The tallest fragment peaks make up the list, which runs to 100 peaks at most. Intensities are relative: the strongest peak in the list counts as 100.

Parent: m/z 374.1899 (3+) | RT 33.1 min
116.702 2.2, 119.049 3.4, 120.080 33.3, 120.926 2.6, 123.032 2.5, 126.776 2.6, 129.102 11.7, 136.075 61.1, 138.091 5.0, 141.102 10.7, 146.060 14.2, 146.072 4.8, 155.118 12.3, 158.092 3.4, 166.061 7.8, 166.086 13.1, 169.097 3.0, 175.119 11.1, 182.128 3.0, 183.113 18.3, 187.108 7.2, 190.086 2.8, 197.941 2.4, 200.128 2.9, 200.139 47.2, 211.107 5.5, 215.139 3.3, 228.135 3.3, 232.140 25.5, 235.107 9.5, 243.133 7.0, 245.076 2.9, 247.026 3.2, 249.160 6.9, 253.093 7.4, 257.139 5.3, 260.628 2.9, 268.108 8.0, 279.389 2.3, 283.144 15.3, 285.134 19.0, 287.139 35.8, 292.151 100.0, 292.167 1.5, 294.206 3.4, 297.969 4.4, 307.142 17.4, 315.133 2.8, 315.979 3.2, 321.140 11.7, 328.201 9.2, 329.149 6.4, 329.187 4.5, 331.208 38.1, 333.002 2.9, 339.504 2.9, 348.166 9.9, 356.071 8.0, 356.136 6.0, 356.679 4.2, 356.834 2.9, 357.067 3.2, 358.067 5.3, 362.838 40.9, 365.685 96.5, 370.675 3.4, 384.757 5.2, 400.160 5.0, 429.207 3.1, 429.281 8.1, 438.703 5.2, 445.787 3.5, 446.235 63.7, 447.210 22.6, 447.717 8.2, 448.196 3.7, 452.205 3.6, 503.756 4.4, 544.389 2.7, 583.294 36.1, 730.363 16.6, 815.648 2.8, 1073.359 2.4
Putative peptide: NLYFHDVGR (prob. 0.99)
Precursor mass error: +1.5 ppm
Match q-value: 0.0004
From protein: Transmembrane protein 243 (TMEM243, Q9BU79)
Location: 110-118
Organism: Homo sapiens
Identified fragments:
120.080: immonium F
136.075: immonium Y
158.092: y1-17
175.119: y1
200.139: a2
211.107: b2-17
228.135: b2
232.140: y2
253.093: HD internal
257.139: FH-28 internal
283.144: y5-18^2+
285.134: FH internal
292.151: y5^2+
331.208: y3
356.679: y6-18^2+
365.685: y6^2+
400.160: FHD internal
429.207: y4-17
438.703: y7-17^2+
446.235: y4
448.196: YFH internal
503.756: y8^2+
583.294: y5
730.363: y6

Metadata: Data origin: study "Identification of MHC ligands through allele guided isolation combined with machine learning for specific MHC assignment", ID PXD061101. Sample: Homo sapiens. Sample conditions: strain: LP-1; material: cell line MHC class I immunopeptides; extract: 50% acetonitrile C18 elution. These peptides were analyzed without prior protease digestion. MS2 spectra: HCD, acquired on Q Exactive.